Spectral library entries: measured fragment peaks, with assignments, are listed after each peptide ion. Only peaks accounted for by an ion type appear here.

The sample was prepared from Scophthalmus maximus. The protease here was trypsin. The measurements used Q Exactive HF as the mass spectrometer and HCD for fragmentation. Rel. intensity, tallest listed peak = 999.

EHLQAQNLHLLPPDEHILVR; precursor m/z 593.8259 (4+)
110.07	585	imm H
175.12	115	y(1)
223.16	59	int. HL-28
242.15	70	int. LQ
249.10	498	b(2)-18
251.15	90	int. HL
267.11	480	b(2)
274.19	54	y(2)
310.14	222	int. PPD
319.21	164	y(5)^2
362.18	107	b(3)-18
374.73	214	y(6)-18^2
380.19	168	b(3)
383.73	282	y(6)^2
387.27	263	y(3)
439.18	124	int. PPDE
480.27	92	y(12)^3
489.77	90	y(8)^2
490.25	79	b(4)-18
500.36	341	y(4)
527.26	69	b(9)-18^2
536.27	134	b(9)^2
538.30	999	y(9)^2
561.57	142	y(19)^4
561.82	180	y(19)^4 M+1
583.80	71	b(10)-18^2
589.32	296	parent-18^4
589.57	546	parent-17^4
622.35	132	y(16)^3
637.41	93	y(5)
649.35	75	b(11)^2
665.04	78	y(17)^3
702.73	92	y(18)^3
803.39	54	b(7)-18
821.39	58	b(7)
881.48	64	y(7)
916.47	58	b(8)-18
933.02	81	y(16)^2
934.48	81	b(8)
978.54	192	y(8)
1075.59	349	y(9)
1279.68	68	b(11)-18
1297.70	93	b(11)
Conf.: 0.99

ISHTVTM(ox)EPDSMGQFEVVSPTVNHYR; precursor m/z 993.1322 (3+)
110.07	83	imm H
120.08	70	imm F
175.12	102	y(1)
277.12	85	int. FE
338.18	176	b(3)
439.23	114	b(4)
443.73	217	y(7)^2
475.24	56	y(3)
487.25	259	y(8)^2
520.29	92	b(5)-18
536.78	72	y(9)^2
538.30	125	b(5)
589.28	134	y(4)
598.76	49	b(11)-18^2
607.77	68	b(11)^2
616.24	55	int. PDSMGQ
724.37	60	y(12)^2
756.83	53	b(14)-18^2
757.33	74	b(14)-18^2 M+1
765.83	227	b(14)^2
786.38	87	b(7)
830.37	76	b(15)-18^2
839.36	138	b(15)^2
886.45	811	y(7)
894.88	69	b(16)-18^2
895.38	130	b(16)-17^2
897.41	49	b(8)-18
903.89	308	b(16)^2
915.43	267	b(8)
944.41	51	b(17)-18^2
953.42	155	b(17)^2
956.45	53	y(8)-17
973.48	999	y(8)
987.13	109	parent-18^3
1032.00	123	y(18)^2
1072.55	820	y(9)
1096.52	55	y(19)^2
1127.51	80	b(10)
1171.63	331	y(10)
1214.54	66	b(11)
1270.08	49	y(22)^2
1300.65	237	y(11)
1320.62	65	b(24)^2
1327.57	65	b(12)-18
1345.57	91	b(12)
1447.73	163	y(12)
1530.65	116	b(14)
1632.81	51	y(14)
Conf.: 0.99

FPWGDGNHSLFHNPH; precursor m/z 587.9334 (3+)
110.07	890	imm H
120.08	999	imm F
156.08	374	y(1)
159.09	262	imm W
217.13	388	a(2)
235.12	260	y(2)-18
245.13	175	b(2)
252.11	88	int. NH
253.13	704	y(2)
256.15	139	int. PW-28
284.14	87	int. PW
367.17	105	y(3)
456.19	149	b(8)^2
504.24	179	y(4)
538.91	489	y(14)^3
580.28	139	y(10)^2
651.30	156	y(5)
657.30	105	y(12)-18^2
657.79	159	y(12)-17^2
666.30	468	y(12)^2
750.83	206	y(13)-17^2
759.34	490	y(13)^2
764.39	151	y(6)
807.87	119	y(14)^2
851.41	159	y(7)
Conf.: 0.99